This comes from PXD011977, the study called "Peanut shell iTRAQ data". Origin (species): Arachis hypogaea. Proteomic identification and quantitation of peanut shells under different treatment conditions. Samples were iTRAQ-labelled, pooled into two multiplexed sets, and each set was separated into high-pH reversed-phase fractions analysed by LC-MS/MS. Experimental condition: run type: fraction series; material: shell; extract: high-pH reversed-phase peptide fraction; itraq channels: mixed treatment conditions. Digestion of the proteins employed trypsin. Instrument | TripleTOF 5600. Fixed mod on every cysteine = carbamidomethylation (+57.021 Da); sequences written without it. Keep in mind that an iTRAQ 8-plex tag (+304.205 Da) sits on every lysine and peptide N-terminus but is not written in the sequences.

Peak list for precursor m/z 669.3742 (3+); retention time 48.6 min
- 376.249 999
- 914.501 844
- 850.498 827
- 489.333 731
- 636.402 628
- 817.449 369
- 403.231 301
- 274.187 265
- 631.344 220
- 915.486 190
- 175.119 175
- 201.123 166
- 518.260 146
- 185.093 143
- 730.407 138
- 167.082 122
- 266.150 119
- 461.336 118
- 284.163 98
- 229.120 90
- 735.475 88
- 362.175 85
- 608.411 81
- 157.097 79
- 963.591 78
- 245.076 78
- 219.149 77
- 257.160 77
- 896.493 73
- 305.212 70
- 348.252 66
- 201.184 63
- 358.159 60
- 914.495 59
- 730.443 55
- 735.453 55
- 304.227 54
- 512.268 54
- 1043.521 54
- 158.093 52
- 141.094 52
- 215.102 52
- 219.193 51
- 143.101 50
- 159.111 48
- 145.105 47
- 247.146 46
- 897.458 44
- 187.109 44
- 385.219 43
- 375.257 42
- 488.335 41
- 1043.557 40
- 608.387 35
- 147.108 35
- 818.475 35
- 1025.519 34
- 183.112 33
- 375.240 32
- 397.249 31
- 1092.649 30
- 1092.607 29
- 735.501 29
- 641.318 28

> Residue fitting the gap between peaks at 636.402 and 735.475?
For a gap of 99.073, the match is valine (V), with residue mass 99.068.

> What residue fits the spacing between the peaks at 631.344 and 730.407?
With a residue mass of 99.068, valine (V) matches the gap of 99.063.

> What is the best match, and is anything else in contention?
AIFVDLEPSVIDEVR, 0.99

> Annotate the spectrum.
157.097 = internal PS-CO, 158.093 = y1-NH3, 159.111 = internal SV-CO, 167.082 = internal PS-H2O, 175.119 = y1, 185.093 = internal PS, 187.109 = internal SV, 201.123 = internal DL-CO, 215.102 = internal VD, 219.149 = internal FV-CO, 229.120 = internal DL, 245.076 = internal DE, 247.146 = internal FV, 257.160 = y2-NH3, 266.150 = internal PSV-H2O, 274.187 = y2, 284.163 = internal PSV, 305.212 = cleaved tag, 348.252 = a1, 358.159 = internal DLE, 376.249 = b1, 385.219 = y3-H2O, 403.231 = y3, 461.336 = a2, 489.333 = b2, 518.260 = y4, 608.411 = a3, 631.344 = y5, 636.402 = b3, 641.318 = internal PSVIDE, 730.407 = y6, 735.475 = b4, 817.449 = y7, 850.498 = b5, 896.493 = y8-H2O, 897.458 = y8-NH3, 914.495 = y8, 963.591 = b6, 1025.519 = y9-H2O, 1043.521 = y9, 1092.607 = b7

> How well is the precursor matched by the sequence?
Error -1.5 ppm vs. calculated m/z 669.3752.